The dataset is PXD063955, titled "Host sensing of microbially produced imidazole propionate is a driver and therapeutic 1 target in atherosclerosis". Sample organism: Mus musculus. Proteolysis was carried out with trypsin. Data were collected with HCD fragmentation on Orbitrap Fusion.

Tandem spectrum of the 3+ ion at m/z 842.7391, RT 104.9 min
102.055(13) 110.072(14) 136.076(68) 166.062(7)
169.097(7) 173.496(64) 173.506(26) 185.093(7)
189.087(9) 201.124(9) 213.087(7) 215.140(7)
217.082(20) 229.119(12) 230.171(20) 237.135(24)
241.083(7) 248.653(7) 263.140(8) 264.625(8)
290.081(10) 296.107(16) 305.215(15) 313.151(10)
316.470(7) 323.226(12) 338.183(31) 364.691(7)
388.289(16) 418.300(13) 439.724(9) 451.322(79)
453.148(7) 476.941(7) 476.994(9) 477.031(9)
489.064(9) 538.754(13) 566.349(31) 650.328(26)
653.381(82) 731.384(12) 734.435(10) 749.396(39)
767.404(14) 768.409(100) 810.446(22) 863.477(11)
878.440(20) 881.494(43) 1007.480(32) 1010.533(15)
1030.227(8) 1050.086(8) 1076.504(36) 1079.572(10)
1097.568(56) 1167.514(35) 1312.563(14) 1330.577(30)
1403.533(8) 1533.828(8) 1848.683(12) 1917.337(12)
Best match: VHTPSGAVEEC[+57.0215]YVSELDSDK[+304.2071]
Estimated confidence: 99%
Next best: none
Molecular formula: C101[13C]7H169N25[15N]2O40S
Precursor mass error: +1.5 ppm
Intensity explained: 68%
Source protein: Filamin-C (Flnc, Q8VHX6)
Location: 2445-2464
Organism: Mus musculus
Measured neutral mass: 2525.195 Da
Identified fragments: 102.055: immonium E | 110.072: immonium H | 136.076: immonium Y | 185.093: int. PS | 189.087: int. SE-CO | 201.124: int. VE-CO | 217.082: int. SE | 229.119: int. VE | 237.135: b2 | 263.140: int. YV | 290.081: int. EC[+57.0215] | 305.215: cleaved tag | 313.151: int. PSGA | 338.183: b3 | 439.724: b9^2+ | 451.322: y1 | 453.148: int. EC[+57.0215]Y | 566.349: y2 | 650.328: b7 | 653.381: y3 | 731.384: b8-H2O | 749.396: b8 | 768.409: y4 | 863.477: y5-H2O | 878.440: b9 | 881.494: y5 | 1007.480: b10 | 1010.533: y6 | 1097.568: y7 | 1167.514: b11 | 1312.563: b12-H2O | 1330.577: b12